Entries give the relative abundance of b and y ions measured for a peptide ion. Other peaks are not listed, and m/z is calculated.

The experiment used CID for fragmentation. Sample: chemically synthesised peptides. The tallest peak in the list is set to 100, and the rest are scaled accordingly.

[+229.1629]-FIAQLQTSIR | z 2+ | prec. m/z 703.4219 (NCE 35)
288.203 [4] y2
359.216 [2] y6++
375.235 [7] y3
377.239 [69] b1
458.764 [5] y8++
476.283 [23] y4
490.323 [54] b2
515.306 [2] y9++
561.360 [36] b3
604.341 [19] y5
689.418 [82] b4
717.425 [21] y6
802.502 [47] b5
845.484 [35] y7
916.521 [100] y8
930.561 [38] b6
1029.605 [88] y9
1031.609 [20] b7
1118.641 [14] b8
1231.725 [10] b9

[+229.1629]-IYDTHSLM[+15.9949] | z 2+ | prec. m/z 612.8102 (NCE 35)
279.137 [13] y2
343.254 [5] b1
366.169 [12] y3
430.229 [28] b5++
473.745 [78] b6++
503.228 [5] y4
506.318 [6] b2
530.287 [73] b7++
621.345 [100] b3
722.392 [15] b4
859.451 [46] b5
882.366 [4] y7
946.483 [24] b6
1059.567 [16] b7

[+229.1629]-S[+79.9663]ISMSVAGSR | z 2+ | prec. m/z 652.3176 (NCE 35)
245.143 [2] y5++
262.151 [3] y2
288.659 [2] y6++
319.172 [7] y3
354.179 [2] y7++
390.210 [13] y4
397.169 [17] b1
397.695 [3] y8++
454.237 [6] y9++
489.278 [100] y5
510.253 [4] b2
576.310 [37] y6
597.285 [11] b3
707.350 [21] y7
728.325 [14] b4
794.383 [29] y8
815.357 [92] b5
907.467 [47] y9
914.426 [3] b6
985.463 [22] b7
1042.484 [3] b8
1129.516 [19] b9

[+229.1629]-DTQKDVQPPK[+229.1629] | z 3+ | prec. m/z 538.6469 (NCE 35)
237.168 [17] y2++
285.694 [39] y3++
345.197 [1] b1
349.724 [13] y4++
351.703 [3] b4++
376.276 [17] y1
399.258 [4] y5++
409.216 [4] b5++
446.245 [2] b2
456.771 [4] y6++
458.750 [52] b6++
473.328 [22] y2
520.819 [47] y7++
522.780 [100] b7++
570.381 [67] y3
571.306 [28] b8++
574.303 [1] b3
619.833 [2] b9++
635.372 [3] y9++
698.440 [21] y4
702.398 [3] b4
817.425 [4] b5
916.494 [15] b6
1044.552 [11] b7

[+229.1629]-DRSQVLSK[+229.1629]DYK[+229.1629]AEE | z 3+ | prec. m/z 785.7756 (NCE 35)
345.197 [15] b1
464.774 [3] b6++
492.248 [1] y6++
501.298 [7] b2
508.290 [3] b7++
588.330 [4] b3
670.877 [74] y7++
686.919 [10] b8++
705.398 [7] y4
714.393 [14] y8++
716.389 [8] b4
744.433 [100] b9++
770.935 [18] y9++
815.457 [5] b5
820.469 [5] y10++
825.964 [3] b10++
868.461 [73] y5
884.498 [5] y11++
928.014 [22] y12++
928.541 [18] b6
983.488 [8] y6
1006.065 [14] y13++
1015.573 [3] b7
1104.633 [1] b13++
1340.746 [1] y7
1427.778 [1] y8
1487.858 [4] b9

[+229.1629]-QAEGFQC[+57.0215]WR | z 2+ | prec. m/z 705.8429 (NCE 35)
358.229 [54] b1
361.198 [7] y2
429.266 [31] b2
521.229 [12] y3
527.232 [3] y8++
558.308 [73] b3
615.330 [36] b4
649.287 [13] y4
762.398 [39] b5
796.356 [9] y5
853.377 [100] y6
890.457 [63] b6
982.420 [33] y7
1050.488 [39] b7
1053.457 [88] y8
1236.567 [19] b8

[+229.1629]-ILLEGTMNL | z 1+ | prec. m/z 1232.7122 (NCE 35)
343.254 [3] b1
456.338 [33] b2
569.422 [43] b3
664.297 [2] y6
698.465 [89] b4
755.486 [34] b5
777.381 [3] y7
856.534 [82] b6
890.465 [6] y8
987.575 [60] b7
1101.618 [100] b8

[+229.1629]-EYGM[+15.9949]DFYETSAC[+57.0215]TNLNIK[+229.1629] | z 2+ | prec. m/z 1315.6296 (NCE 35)
376.276 [18] y1
489.360 [23] y2
522.276 [17] b2
579.298 [18] b3
603.403 [38] y3
716.487 [22] y4
726.333 [6] b4
740.387 [2] y11++
830.530 [28] y5
841.360 [75] b5
931.577 [34] y6
952.967 [5] y14++
988.428 [18] b6
1026.484 [5] y15++
1054.995 [2] y16++
1091.608 [71] y7
1136.527 [14] y17++
1151.492 [38] b7
1162.645 [40] y8
1249.677 [85] y9
1280.534 [46] b8
1350.725 [74] y10
1381.582 [20] b9
1468.614 [14] b10
1479.767 [49] y11
1539.651 [22] b11
1642.831 [38] y12
1699.682 [5] b12
1789.899 [100] y13
1800.729 [11] b13
1904.926 [9] y14
1914.772 [8] b14

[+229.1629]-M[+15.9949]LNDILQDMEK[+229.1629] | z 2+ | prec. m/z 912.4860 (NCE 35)
376.276 [33] y1
377.206 [11] b1
490.290 [6] b2
505.318 [8] y2
553.310 [1] y7++
604.333 [3] b3
636.359 [100] y3
667.845 [1] y9++
719.360 [47] b4
751.386 [20] y4
832.444 [18] b5
879.444 [4] y5
945.528 [13] b6
992.528 [27] y6
1073.586 [8] b7
1105.612 [83] y7
1188.613 [42] b8
1220.639 [10] y8
1319.654 [4] b9
1334.682 [14] y9
1447.766 [19] y10
1448.696 [22] b10